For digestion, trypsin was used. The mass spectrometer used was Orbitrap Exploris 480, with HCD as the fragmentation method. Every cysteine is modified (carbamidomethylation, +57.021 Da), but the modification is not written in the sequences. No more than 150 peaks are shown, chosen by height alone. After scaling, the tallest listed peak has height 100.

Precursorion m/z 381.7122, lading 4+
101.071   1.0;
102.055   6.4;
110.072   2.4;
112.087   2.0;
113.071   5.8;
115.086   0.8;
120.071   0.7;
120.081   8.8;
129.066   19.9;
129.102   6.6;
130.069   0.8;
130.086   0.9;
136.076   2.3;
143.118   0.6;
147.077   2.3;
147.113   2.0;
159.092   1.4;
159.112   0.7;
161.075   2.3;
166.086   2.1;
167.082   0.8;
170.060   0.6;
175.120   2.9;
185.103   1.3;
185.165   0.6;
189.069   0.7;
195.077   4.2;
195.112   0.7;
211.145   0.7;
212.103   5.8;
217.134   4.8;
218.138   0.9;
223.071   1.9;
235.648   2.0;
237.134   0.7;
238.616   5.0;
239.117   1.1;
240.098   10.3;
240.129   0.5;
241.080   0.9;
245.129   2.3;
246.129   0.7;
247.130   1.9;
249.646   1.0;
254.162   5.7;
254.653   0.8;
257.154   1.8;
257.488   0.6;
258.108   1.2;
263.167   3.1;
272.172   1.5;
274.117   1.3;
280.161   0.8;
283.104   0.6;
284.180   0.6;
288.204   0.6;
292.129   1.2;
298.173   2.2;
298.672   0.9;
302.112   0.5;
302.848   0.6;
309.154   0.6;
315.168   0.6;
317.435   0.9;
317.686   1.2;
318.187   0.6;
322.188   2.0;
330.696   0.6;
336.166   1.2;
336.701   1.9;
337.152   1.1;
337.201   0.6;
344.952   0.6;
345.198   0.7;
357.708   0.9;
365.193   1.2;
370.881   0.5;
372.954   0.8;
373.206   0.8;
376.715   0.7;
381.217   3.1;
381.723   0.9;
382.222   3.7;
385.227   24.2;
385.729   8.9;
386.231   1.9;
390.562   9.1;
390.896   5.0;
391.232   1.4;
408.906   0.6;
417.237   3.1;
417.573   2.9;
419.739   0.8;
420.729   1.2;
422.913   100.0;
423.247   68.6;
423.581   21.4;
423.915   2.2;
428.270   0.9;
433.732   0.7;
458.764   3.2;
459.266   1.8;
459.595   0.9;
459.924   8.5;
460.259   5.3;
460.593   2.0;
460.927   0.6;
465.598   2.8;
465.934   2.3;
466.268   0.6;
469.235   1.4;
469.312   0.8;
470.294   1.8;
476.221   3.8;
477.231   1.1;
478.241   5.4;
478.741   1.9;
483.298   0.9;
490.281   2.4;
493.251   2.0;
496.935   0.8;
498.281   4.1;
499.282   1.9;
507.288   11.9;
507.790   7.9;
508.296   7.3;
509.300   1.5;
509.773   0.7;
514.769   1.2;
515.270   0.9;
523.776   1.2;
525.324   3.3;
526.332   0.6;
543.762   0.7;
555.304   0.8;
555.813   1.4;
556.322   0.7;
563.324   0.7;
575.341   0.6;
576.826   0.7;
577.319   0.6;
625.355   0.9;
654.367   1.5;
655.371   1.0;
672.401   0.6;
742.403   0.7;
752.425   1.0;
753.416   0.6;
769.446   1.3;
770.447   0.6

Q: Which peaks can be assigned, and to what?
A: 175.120 is y1 +R, 272.172 is y2 +P, 428.270 is y3 +R, 525.324 is y4 +P, 263.167 is y4++, 672.401 is y5 +F, 336.701 is y5++, 769.446 is y6 +P, 385.227 is y6++, 257.154 is y6+++, 458.764 is y7++ +F, 507.288 is y8++ +P, 390.562 is y9+++ +R, 422.913 is y10+++ +P, 317.435 is y10++++, 465.598 is y11+++ +Q, 258.108 is b2 +EQ, 254.162 is y2-H2O, 254.653 is y4-NH3++, 752.425 is y6-NH3, 376.715 is y6-NH3++, 576.826 is y9-NH3++, 625.355 is y10-NH3++, 240.098 is b2-H2O, 241.080 is b2-NH3, 337.152 is b3-H2O, 493.251 is b4-H2O, 247.130 is b4-H2O++, 102.055 is a1, 217.134 is int(PF-CO), 245.129 is int(PF), 382.222 is int(QPR), 498.281 is int(PRPF), 742.403 is int(PRPFPF), 101.071 is Imm-Q, 112.087 is Imm-R-NH3, 120.081 is Imm-F, 218.138 is int(PF-CO) isotope, 257.488 is y6+++ isotope, 317.686 is y10++++ isotope, 337.201 is y5++ isotope, 385.729 is y6++ isotope, 386.231 is y6++ 2nd isotope, 390.896 is y9+++ isotope, 391.232 is y9+++ 2nd isotope, 423.247 is y10+++ isotope, 423.581 is y10+++ 2nd isotope, 423.915 is y10+++ 3rd isotope, 459.266 is y7++ isotope, 465.934 is y11+++ isotope, 466.268 is y11+++ 2nd isotope, 499.282 is int(PRPF) isotope, 507.790 is y8++ isotope, 508.296 is y8++ 2nd isotope, 526.332 is y4 isotope, 770.447 is y6 isotope

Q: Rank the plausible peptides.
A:
  EQPRPFPFPRPR | very strong, 99%